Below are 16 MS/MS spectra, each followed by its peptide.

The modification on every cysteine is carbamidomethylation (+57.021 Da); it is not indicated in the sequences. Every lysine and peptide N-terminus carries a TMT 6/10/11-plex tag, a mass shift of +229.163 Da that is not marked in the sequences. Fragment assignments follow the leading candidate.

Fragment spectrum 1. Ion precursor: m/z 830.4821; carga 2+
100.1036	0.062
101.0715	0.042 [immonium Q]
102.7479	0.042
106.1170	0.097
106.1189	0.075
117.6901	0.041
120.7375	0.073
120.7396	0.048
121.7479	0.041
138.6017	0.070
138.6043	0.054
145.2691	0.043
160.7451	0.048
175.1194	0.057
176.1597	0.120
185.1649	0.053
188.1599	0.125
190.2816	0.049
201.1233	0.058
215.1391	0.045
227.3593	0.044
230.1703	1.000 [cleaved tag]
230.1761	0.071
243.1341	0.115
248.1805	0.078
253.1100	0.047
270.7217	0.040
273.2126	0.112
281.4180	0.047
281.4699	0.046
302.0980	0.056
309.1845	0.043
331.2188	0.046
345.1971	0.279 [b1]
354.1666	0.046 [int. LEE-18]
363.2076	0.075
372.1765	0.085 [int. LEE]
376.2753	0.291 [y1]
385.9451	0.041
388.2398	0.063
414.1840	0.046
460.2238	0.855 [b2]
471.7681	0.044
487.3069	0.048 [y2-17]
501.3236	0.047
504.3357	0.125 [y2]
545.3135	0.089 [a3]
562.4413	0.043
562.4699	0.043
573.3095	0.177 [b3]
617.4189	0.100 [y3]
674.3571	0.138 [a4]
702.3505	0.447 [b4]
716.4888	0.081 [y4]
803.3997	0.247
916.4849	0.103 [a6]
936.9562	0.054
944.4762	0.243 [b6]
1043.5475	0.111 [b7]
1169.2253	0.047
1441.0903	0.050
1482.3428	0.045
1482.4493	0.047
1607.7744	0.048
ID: DDLEELVLQK, 99%
Share of listed intensity explained: 60%; Protein's organism: Drosophila melanogaster

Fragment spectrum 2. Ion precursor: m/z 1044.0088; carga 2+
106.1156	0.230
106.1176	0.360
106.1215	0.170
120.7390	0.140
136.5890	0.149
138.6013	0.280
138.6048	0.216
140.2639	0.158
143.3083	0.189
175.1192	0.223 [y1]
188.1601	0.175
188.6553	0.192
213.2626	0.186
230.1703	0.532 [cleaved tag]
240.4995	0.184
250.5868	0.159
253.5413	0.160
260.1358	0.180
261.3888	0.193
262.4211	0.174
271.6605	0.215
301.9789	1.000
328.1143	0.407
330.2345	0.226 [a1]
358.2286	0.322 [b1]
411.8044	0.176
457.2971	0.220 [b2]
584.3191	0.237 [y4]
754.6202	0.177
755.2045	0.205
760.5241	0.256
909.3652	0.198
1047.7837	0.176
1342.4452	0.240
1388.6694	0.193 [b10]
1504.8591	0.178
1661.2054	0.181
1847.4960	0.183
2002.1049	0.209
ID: QVISWM(+15.99)DAPDDVYFR, 90%
Share of listed intensity explained: 21%; Protein's organism: Drosophila melanogaster

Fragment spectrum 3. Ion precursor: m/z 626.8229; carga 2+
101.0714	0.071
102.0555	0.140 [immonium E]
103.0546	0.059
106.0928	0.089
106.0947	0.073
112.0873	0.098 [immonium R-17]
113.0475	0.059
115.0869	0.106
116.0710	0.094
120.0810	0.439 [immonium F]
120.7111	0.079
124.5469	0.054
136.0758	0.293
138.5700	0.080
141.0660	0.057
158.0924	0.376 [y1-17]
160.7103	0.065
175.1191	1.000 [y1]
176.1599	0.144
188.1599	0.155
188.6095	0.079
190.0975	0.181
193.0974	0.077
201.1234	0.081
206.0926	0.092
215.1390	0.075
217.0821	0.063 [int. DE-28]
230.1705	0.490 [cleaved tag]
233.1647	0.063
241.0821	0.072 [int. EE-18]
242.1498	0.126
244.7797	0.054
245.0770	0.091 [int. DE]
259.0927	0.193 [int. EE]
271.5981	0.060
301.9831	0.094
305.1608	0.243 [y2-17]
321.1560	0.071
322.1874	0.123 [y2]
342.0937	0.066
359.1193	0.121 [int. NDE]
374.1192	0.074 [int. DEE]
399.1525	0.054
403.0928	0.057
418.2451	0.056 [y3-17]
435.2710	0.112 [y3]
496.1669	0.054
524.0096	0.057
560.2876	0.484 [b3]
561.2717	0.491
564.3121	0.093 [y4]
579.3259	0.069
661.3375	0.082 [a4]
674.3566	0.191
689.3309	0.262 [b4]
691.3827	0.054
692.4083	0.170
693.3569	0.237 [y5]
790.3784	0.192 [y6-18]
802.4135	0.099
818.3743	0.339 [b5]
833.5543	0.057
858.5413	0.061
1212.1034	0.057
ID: TNDEEIFR, 99%
Share of listed intensity explained: 57%; Protein's organism: Drosophila melanogaster

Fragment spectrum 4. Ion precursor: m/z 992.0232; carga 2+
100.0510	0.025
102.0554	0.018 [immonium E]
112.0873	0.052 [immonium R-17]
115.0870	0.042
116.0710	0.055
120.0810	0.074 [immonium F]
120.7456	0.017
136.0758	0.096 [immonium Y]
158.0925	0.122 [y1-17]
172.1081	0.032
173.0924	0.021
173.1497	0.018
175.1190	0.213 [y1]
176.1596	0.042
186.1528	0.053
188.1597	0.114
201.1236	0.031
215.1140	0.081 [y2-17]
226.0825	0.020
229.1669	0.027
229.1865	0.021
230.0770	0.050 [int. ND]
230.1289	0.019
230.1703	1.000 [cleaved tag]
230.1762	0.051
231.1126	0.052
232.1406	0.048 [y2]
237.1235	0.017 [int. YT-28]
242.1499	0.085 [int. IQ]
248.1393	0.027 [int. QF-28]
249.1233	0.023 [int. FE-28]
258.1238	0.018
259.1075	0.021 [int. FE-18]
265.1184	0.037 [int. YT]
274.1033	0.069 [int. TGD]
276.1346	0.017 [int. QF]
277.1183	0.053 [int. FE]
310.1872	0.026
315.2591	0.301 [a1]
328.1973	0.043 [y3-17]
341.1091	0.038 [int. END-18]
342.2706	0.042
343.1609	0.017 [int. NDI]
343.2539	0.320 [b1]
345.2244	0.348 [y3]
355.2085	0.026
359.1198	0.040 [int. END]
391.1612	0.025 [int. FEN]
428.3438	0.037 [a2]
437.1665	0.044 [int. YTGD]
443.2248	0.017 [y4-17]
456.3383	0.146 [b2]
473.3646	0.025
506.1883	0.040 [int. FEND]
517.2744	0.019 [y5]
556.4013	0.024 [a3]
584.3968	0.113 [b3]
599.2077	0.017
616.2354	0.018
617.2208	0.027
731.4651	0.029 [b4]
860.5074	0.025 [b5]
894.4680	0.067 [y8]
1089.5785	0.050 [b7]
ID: IIQFENDIYTGDLGR, 99%
Share of listed intensity explained: 82%; Protein's organism: Drosophila melanogaster

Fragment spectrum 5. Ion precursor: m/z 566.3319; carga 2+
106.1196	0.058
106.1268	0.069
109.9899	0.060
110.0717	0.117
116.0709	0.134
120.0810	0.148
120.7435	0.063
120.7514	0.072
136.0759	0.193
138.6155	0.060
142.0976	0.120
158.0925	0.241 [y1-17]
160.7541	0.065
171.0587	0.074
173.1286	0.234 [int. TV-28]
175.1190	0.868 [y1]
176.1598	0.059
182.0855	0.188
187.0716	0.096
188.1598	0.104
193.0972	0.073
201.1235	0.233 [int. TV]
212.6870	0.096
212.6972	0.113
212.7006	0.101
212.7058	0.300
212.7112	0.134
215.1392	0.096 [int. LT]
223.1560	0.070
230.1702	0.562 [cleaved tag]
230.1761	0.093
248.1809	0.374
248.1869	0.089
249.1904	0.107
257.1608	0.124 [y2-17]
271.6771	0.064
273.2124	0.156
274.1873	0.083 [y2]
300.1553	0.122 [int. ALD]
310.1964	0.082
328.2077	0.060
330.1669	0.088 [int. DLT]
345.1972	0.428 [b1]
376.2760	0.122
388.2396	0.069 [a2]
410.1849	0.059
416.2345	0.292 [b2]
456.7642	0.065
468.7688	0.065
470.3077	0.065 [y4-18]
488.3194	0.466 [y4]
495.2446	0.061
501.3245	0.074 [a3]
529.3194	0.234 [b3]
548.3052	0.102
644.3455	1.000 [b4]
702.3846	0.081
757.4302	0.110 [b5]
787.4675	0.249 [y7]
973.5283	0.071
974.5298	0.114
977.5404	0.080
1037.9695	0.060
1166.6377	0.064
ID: DALDLTVR, 99%
Share of listed intensity explained: 55%; Protein's organism: Drosophila melanogaster

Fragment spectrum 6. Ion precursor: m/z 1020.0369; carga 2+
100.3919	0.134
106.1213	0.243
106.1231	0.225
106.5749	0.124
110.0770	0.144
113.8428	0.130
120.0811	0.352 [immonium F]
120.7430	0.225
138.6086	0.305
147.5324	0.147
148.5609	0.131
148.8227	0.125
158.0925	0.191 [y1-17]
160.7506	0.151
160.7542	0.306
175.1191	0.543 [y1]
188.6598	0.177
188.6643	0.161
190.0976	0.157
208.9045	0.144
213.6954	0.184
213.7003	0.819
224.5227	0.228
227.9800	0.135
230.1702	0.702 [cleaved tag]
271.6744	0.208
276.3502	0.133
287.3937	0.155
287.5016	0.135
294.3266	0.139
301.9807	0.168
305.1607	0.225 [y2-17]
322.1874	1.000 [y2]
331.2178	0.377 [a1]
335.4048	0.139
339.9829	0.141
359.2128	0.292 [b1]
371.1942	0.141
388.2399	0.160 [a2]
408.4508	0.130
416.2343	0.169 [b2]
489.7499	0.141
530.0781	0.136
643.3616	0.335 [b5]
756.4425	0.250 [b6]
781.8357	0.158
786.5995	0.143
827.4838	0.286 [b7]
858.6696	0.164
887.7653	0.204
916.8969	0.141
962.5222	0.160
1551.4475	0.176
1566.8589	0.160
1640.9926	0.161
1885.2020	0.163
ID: EGLGGIAVVDLSFDDFR, 90%
Share of listed intensity explained: 39%; Protein's organism: Drosophila melanogaster

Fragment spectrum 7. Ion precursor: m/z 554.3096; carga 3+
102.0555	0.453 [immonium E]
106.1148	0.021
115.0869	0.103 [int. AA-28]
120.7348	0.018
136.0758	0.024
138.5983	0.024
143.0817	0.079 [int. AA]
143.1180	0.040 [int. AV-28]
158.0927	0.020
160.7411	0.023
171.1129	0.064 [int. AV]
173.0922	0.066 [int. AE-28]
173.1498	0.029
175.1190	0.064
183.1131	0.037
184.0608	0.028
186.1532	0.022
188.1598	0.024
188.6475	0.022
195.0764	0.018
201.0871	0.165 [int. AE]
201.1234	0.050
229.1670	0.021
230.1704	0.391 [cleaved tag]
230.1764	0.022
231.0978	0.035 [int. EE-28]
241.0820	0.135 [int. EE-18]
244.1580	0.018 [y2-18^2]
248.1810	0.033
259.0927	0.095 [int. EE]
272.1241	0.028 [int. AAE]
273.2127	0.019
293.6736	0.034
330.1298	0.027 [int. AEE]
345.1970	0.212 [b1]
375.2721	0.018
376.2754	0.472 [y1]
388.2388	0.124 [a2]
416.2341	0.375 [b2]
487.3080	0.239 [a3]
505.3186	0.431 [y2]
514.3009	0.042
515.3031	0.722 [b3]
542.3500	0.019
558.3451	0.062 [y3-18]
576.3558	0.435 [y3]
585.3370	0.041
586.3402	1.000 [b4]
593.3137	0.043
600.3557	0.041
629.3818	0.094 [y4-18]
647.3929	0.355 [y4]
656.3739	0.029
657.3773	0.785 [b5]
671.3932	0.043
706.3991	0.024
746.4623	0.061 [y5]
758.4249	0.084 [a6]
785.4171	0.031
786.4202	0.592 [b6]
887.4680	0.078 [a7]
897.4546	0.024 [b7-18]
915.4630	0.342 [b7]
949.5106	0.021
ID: DAVAAEEVAAEK, 99%
Share of listed intensity explained: 90%; Protein's organism: Drosophila melanogaster

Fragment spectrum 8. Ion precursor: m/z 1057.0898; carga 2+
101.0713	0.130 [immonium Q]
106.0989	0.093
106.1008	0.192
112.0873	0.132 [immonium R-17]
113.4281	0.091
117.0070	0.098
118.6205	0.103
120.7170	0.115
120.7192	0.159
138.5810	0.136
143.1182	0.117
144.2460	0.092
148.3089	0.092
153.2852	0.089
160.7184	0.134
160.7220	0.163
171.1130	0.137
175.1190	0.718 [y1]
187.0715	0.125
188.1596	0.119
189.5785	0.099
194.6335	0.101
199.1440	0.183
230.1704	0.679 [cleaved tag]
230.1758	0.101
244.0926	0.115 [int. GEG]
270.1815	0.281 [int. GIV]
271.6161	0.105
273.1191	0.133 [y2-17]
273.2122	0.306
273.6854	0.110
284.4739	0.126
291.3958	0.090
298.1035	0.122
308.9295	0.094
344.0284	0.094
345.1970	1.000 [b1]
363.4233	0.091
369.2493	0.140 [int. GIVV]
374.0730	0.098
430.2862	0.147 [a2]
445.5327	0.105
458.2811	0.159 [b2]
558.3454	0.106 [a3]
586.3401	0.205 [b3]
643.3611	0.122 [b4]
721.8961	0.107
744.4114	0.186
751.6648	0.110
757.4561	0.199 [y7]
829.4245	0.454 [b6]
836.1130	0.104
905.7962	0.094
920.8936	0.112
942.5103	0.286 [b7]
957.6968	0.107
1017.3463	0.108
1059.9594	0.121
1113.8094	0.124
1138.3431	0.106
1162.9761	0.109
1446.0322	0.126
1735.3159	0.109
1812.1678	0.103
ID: DLQGEGIVVTDAVVVVDR, 90%
Share of listed intensity explained: 47%; Protein's organism: Drosophila melanogaster

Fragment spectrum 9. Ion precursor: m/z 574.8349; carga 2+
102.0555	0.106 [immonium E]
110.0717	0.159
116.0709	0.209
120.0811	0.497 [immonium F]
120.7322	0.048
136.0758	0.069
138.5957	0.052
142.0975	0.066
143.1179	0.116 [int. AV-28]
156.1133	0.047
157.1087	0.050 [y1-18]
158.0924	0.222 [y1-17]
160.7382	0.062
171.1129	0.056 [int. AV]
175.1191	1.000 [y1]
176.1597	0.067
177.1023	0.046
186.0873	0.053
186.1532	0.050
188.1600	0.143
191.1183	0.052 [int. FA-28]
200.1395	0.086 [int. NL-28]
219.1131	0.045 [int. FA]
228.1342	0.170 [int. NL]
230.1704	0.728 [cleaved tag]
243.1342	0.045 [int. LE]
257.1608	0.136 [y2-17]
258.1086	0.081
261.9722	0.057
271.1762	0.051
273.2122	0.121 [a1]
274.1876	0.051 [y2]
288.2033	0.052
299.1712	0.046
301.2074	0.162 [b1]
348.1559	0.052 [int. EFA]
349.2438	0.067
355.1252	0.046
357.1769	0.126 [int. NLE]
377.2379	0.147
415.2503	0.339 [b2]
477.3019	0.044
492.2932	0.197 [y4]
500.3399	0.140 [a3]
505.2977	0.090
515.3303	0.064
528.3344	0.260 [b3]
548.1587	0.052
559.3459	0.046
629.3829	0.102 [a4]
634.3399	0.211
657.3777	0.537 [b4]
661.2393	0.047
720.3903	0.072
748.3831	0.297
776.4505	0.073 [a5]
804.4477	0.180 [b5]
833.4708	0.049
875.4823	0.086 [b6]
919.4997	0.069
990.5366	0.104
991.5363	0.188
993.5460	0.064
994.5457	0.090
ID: ANLEFAVR, 99%
Share of listed intensity explained: 65%; Protein's organism: Drosophila melanogaster

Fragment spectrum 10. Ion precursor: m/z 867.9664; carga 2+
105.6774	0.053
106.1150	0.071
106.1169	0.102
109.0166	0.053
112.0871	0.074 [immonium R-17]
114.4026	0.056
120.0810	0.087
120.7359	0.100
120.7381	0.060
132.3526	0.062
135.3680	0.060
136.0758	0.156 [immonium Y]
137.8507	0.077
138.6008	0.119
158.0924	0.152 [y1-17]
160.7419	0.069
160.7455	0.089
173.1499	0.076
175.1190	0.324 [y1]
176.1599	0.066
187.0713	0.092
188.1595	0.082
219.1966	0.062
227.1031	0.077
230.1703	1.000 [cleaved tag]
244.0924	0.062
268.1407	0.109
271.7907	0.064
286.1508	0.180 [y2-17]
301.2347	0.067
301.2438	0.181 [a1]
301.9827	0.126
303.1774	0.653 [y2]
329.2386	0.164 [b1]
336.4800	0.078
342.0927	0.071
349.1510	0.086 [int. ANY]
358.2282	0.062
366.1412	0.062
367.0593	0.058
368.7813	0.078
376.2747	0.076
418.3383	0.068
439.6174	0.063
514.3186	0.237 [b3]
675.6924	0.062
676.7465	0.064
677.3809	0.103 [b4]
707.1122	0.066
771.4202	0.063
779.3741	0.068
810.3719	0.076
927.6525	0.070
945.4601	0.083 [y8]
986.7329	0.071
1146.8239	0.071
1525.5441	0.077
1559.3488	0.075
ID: VANYLGEVLEDQR, 99%
Share of listed intensity explained: 51%; Protein's organism: Drosophila melanogaster

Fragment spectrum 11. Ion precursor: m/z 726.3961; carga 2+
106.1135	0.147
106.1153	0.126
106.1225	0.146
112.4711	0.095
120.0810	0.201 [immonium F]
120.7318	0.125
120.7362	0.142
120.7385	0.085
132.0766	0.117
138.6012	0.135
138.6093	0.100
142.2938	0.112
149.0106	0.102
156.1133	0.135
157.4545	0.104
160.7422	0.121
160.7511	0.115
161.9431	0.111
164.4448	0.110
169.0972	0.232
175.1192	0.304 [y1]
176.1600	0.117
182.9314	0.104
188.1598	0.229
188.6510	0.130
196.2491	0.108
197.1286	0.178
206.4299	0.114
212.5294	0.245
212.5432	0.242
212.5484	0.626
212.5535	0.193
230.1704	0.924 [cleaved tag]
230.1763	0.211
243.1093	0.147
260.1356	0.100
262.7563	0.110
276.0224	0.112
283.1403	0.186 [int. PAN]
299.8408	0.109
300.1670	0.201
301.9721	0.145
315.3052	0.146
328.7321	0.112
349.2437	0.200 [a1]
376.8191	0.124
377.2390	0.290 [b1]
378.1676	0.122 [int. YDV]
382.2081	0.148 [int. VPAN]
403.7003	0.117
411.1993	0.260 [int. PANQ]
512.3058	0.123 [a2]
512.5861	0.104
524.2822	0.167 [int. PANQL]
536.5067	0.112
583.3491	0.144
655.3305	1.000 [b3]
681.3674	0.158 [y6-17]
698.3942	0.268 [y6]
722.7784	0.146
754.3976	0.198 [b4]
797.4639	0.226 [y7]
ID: FYDVPANQLR, 90%
Share of listed intensity explained: 41%; Protein's organism: Drosophila melanogaster

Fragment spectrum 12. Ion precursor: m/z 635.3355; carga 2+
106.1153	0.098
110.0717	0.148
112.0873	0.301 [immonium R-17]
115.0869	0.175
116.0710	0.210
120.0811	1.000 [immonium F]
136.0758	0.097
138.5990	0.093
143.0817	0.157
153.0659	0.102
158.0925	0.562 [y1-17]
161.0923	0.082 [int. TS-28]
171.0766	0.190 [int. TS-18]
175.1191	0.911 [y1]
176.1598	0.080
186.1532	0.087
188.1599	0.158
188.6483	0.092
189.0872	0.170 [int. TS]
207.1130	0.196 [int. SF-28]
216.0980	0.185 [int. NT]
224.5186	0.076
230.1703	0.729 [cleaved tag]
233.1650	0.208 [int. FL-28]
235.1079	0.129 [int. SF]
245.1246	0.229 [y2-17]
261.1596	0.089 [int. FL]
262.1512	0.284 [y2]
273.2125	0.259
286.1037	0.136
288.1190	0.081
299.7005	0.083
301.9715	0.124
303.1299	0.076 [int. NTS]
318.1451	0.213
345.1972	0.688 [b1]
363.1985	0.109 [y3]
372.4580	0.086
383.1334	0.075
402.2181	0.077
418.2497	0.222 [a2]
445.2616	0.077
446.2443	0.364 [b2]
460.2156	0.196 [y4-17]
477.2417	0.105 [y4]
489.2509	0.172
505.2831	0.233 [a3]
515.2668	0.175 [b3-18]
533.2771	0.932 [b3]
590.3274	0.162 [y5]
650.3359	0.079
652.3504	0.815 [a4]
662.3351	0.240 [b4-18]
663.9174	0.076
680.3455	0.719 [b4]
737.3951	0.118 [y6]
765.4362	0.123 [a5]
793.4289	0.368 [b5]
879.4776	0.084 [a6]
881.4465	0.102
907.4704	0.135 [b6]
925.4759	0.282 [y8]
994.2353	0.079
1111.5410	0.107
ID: DTSFLNTSR, 99%
Share of listed intensity explained: 77%; Protein's organism: Drosophila melanogaster

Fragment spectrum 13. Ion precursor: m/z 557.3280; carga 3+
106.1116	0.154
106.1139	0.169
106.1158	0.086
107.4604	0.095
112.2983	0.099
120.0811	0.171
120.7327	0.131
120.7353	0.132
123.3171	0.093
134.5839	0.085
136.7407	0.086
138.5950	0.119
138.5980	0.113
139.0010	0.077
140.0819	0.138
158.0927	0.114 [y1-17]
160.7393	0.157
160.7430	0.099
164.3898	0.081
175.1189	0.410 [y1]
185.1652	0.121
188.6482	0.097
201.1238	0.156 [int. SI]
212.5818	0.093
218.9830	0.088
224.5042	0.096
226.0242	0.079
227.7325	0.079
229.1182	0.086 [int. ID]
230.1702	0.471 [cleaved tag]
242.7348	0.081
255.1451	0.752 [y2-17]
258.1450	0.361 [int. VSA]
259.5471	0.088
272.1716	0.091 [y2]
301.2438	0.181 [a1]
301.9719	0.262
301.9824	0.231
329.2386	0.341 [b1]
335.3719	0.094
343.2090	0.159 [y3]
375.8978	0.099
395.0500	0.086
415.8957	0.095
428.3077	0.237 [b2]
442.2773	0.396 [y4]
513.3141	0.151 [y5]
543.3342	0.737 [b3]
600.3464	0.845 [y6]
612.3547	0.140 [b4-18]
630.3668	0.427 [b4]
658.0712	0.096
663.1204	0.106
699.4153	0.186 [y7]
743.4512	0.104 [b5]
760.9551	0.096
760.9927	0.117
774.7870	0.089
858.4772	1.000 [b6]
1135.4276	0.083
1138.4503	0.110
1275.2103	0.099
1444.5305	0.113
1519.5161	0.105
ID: VVDSIDLVSAVAPR, 99%
Share of listed intensity explained: 61%

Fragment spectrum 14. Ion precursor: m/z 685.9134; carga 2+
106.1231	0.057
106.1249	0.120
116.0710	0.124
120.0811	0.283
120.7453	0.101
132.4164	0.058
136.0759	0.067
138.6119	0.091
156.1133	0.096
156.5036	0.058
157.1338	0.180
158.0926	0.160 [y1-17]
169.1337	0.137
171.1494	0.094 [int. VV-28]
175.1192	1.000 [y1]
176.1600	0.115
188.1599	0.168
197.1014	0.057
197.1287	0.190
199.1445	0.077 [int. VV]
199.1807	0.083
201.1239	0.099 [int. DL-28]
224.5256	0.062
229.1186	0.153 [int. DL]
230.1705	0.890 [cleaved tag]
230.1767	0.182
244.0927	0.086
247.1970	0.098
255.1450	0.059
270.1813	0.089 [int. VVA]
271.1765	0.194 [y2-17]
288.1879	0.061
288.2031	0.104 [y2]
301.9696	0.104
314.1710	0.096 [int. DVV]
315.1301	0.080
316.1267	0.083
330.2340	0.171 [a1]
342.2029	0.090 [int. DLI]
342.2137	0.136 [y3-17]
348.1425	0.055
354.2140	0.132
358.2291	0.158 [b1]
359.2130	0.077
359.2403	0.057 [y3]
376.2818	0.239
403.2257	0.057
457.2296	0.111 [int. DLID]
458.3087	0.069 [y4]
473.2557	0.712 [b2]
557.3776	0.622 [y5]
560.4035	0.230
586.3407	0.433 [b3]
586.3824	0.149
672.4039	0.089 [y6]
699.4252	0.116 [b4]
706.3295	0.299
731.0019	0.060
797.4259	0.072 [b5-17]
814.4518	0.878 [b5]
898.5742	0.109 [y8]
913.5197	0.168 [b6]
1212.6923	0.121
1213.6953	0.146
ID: QDLIDVVALR, 99%
Share of listed intensity explained: 61%

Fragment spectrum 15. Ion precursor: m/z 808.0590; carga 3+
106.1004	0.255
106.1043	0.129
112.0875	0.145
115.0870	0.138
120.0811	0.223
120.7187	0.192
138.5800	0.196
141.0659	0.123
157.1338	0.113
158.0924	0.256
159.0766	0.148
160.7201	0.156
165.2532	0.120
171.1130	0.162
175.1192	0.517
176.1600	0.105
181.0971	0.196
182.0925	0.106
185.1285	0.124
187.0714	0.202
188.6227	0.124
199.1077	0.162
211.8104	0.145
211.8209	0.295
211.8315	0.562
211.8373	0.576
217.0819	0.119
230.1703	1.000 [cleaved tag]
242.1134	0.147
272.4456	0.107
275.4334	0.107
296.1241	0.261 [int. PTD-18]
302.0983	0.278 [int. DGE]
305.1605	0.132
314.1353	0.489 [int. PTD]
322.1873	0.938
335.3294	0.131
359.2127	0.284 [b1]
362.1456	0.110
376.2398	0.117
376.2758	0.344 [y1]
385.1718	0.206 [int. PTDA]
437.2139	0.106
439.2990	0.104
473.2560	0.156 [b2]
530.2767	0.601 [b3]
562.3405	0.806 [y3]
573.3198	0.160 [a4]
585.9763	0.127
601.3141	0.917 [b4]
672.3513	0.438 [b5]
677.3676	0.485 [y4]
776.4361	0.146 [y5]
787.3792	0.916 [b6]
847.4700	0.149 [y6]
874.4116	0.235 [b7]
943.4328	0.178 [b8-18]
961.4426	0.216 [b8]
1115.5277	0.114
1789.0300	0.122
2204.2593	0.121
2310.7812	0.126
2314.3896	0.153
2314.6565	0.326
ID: ENGAADSSATEPTDAVDGEK, 99%
Share of listed intensity explained: 49%; Protein's organism: Drosophila melanogaster

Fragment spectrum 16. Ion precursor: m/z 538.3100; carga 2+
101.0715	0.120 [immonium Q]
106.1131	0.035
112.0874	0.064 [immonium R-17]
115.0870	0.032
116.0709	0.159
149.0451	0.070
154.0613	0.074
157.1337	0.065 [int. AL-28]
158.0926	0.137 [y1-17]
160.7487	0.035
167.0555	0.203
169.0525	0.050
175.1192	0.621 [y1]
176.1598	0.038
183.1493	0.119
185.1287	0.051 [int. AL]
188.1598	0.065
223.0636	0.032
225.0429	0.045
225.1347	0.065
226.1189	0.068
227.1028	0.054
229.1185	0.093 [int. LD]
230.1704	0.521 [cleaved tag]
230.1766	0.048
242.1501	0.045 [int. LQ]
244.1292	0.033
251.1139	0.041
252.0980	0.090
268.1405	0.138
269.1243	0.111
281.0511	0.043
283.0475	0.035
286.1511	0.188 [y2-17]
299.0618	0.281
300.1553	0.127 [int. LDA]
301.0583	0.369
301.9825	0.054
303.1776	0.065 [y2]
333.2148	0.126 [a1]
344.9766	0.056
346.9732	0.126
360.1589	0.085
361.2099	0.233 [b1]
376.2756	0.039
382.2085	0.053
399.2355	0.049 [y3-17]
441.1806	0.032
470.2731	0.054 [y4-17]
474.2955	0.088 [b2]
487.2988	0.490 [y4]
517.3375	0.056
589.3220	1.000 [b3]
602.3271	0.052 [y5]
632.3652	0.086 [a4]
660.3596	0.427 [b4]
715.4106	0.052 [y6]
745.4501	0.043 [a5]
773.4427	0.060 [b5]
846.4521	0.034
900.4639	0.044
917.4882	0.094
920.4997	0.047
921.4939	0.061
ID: MLDALQR, 99%
Share of listed intensity explained: 61%

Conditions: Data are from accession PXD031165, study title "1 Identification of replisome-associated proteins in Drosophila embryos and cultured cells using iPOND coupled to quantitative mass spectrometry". Species of origin: Drosophila melanogaster. Conditions of this sample: material: whole embryos; time: 3-5 h after egg laying (post-MZT); extract: iPOND streptavidin pull-down of EdU-labelled nascent chromatin; multiplexed conditions: EdU pulse and thymidine chase replicates. The sample was digested using trypsin. The peptide ions were fragmented by HCD.